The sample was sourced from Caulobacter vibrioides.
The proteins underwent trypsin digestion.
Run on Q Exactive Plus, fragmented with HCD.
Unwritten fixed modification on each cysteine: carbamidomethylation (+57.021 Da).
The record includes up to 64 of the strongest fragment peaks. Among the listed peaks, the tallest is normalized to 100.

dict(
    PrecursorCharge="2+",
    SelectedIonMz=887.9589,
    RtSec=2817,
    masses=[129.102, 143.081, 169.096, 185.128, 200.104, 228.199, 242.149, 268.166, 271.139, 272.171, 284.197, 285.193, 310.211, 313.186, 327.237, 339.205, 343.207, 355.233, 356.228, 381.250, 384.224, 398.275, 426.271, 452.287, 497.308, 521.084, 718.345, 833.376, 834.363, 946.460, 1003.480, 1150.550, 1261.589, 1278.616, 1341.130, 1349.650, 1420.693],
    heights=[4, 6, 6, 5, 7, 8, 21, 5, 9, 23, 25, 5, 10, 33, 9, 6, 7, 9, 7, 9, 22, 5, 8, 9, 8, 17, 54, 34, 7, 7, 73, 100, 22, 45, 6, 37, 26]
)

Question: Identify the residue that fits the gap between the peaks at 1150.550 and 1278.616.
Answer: Peak-to-peak difference 128.066; matches glutamine (Q), residue mass 128.059.

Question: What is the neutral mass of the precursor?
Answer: 1773.903 Da, where the mass equals 2 times (m/z − 1.00728).

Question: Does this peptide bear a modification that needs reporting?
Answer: No, there is none to report.

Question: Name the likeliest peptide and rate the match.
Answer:
#1 LGLAAAQFGLDGGSSSAPR, probability 0.99

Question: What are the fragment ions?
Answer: 272.17 -> y2 | 343.21 -> y3 | 718.35 -> y8 | 833.38 -> y9 | 946.46 -> y10 | 1003.48 -> y11 | 1150.55 -> y12 | 1278.62 -> y13 | 1349.65 -> y14 | 1420.69 -> y15 | 284.20 -> b3 | 355.23 -> b4 | 426.27 -> b5 | 497.31 -> b6 | 1261.59 -> y13-NH3 | 327.24 -> a4 | 398.28 -> a5 | 143.08 -> AA internal | 169.10 -> AP internal | 185.13 -> LA internal | 200.10 -> AQ internal | 242.15 -> GLA internal | 271.14 -> AAQ internal | 313.19 -> GLAA internal

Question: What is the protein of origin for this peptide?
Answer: Bifunctional regulator KidO (kidO, A0A0H3CDS3), residues 8 to 26.

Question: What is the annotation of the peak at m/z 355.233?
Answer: Peak m/z 355.233 -> b4: the first 4 residues (LGLA), charge 1+.

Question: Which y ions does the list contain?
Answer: y2, y3, y8, y9, y10, y11, y12, y13, y14 and y15.

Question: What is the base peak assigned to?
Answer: The signal at m/z 1150.550 is annotated y12: the last 12 residues (FGLDGGSSSAPR), charge 1+.